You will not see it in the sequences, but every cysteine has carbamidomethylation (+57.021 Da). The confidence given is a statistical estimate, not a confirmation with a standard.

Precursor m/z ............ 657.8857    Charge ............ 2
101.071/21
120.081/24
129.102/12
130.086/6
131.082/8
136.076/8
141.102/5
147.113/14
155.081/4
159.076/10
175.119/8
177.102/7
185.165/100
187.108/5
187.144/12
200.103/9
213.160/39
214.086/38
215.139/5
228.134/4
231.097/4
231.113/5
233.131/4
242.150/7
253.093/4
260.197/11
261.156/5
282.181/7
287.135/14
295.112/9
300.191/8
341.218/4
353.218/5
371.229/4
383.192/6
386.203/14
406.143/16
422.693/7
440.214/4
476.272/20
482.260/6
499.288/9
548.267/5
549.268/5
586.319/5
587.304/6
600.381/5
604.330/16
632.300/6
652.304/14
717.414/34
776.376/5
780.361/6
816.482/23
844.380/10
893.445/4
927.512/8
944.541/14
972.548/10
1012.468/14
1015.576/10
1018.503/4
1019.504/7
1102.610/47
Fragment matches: y1 147.113, y2 260.197, y4 476.272, y5 604.330, y6 717.414, y7 816.482, y8 944.541, y9 1015.576, y10 1102.610, b2 213.160, b3 300.191, b4 371.229, b5 499.288, y1-H2O 129.102, y1-NH3 130.086, y5-H2O 586.319, y5-NH3 587.304, y8-NH3 927.512, b3-H2O 282.181, b4-H2O 353.218, b5-NH3 482.260, a2 185.165, internal-SA-CO 131.082, internal-SA 159.076, internal-VS 187.108, internal-AQ 200.103, internal-QV 228.134, internal-LQ 242.150, internal-SAQ 287.135, internal-QVL 341.218, internal-VSAQ 386.203, imm(Q) 101.071
First choice: IVSAQVLQSELK
How sure: 99%
Modifications: none; Calculated monoisotopic mass: 1313.7555 Da; Matched intensity: 65%; Bond coverage: 9 of 11; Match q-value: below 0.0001; Organism: Dicentrarchus labrax; Precursor neutral mass: 1313.757 Da; Order not shown by the fragments: I1-V2, S9-E10

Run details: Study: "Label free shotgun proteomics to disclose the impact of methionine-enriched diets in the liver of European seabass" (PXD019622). The sample analysed here came from Dicentrarchus labrax. Sample details: material: liver; time: 85 days of feeding. Proteins were digested with trypsin. Instrument = Q Exactive.